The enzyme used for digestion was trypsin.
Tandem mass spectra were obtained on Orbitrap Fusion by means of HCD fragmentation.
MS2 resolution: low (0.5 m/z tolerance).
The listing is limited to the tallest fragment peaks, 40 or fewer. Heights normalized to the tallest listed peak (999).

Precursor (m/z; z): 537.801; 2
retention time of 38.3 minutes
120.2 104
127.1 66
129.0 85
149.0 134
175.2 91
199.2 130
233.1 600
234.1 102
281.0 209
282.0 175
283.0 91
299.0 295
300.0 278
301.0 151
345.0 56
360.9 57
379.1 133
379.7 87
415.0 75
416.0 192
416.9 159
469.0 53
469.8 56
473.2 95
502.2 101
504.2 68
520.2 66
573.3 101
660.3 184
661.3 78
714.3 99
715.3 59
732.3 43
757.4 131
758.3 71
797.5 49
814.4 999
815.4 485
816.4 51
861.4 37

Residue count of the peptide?
A total of 10 residues.

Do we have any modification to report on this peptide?
No, none to report.

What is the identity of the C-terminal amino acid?
R, arginine.

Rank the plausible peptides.
1. FIGPSAEVVR | 99%

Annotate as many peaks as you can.
y1 at 175.2, y6 at 660.3, y7 at 757.4, y7++ at 379.1, y8 at 814.4, y8-NH3 at 797.5, a2 at 233.1, y4 or b5 at 502.2, y5 or b6 at 573.3, y6 iso1 at 661.3, y7 iso1 at 758.3, y8 iso1 at 815.4

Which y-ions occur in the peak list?
y1, y6, y7 and y8.

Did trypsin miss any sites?
Missed cleavages: none.

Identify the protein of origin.
Pyruvate carboxylase (pc.L, A0A974D4L2), residues 138 to 147.

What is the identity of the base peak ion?
For m/z 814.4, the assignment is y8: the last 8 residues (GPSAEVVR), charge 1+.